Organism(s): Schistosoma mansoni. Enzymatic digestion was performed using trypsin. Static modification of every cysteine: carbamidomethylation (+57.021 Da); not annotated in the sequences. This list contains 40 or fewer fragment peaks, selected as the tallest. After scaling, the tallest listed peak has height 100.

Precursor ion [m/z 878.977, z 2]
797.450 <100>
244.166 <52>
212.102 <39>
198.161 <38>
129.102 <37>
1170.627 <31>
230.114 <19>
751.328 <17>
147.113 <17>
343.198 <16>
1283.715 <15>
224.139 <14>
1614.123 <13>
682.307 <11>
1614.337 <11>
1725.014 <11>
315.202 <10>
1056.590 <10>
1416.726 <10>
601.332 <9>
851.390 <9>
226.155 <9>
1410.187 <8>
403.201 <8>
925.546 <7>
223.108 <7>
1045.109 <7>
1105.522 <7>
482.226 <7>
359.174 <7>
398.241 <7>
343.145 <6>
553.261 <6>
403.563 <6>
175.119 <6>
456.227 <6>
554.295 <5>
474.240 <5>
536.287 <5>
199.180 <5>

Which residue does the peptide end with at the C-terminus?
Lysine, written K.

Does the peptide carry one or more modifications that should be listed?
No.

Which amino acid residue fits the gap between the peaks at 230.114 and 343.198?
A gap of 113.084 fits leucine or isoleucine (L/I), residue mass 113.084.

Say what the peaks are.
mz,ion
147.11,y1
244.17,y2
315.20,y3
601.33,y6
797.45,y8
925.55,y9
1056.59,y10
1170.63,y11
1283.72,y12
230.11,b3
343.20,b4
474.24,b5
129.10,y1-18
226.16,y2-18
212.10,b3-18
456.23,b5-18
359.17,internal MLN
403.20,internal SALM
554.30,internal PVAQSA

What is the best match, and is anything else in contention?
ASALMLNMKPVAQSAPK, 99%

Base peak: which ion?
m/z 797.450 is labelled y8, which refers to the last 8 residues (PVAQSAPK), charge 1+.

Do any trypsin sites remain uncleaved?
None present.